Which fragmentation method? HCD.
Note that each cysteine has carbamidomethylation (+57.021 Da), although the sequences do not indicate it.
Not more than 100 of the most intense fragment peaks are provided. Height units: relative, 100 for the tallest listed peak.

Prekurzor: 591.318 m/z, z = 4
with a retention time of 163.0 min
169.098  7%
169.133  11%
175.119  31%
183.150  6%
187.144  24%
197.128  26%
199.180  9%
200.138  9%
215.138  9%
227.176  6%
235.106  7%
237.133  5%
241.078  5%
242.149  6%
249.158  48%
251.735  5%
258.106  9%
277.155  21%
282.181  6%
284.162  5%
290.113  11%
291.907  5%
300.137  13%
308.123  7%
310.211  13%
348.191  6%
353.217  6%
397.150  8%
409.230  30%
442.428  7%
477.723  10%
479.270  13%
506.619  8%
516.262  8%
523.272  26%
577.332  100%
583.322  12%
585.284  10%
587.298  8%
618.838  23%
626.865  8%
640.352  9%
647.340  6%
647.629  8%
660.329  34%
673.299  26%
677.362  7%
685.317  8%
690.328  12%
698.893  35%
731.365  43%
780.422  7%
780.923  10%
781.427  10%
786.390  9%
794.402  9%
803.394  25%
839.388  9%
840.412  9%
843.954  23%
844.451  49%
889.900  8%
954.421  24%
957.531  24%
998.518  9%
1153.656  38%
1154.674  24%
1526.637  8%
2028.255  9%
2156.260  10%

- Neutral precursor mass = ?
  The neutral mass is 2361.243 Da, from (m/z − 1.00728) × 4.

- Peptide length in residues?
  Its length is 21 residues.

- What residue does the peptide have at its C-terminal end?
  Residue: arginine (R).

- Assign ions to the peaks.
  - y1+ +R, 175.119
- y3+ +PH, 409.230
- y4+ +N, 523.272
- y5+ +H, 660.329
- y6+ +A, 731.365
- y7+ +L, 844.451
- y8+ +L, 957.531
- y8++, 479.270
- y10+ +PV, 1153.656
- y10++, 577.332
- y11++ +V, 626.865
- y13++ +GS, 698.893
- y14++ +Y, 780.422
- b2+ +LY, 277.155
- b6+, 690.328
- b6-NH3+, 673.299
- b7-NH3+, 786.390
- a2+, 249.158
- int(VP-CO), 169.133
- int(VP), 197.128
- int(LL-CO), 199.180
- int(LL), 227.176
- int(SVP), 284.162
- int(YGS-H2O), 290.113
- int(PMA), 300.137
- int(YGS), 308.123
- int(PVL), 310.211
- int(ALY), 348.191
- y14++ isotope, 780.923
- y14++ 2nd isotope, 781.427

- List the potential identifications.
  LYNPMALYGSVPVLLAHNPHR, 99%

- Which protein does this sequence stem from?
  Neutral alpha-glucosidase AB (GANAB, Q14697), residues 289 to 309.

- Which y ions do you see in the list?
  y1, y3, y4, y5, y6, y7, y8, y10, y11, y13 and y14.

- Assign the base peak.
  m/z 577.332 is due to y10++, that is, the last 10 residues (PVLLAHNPHR), charge 2+.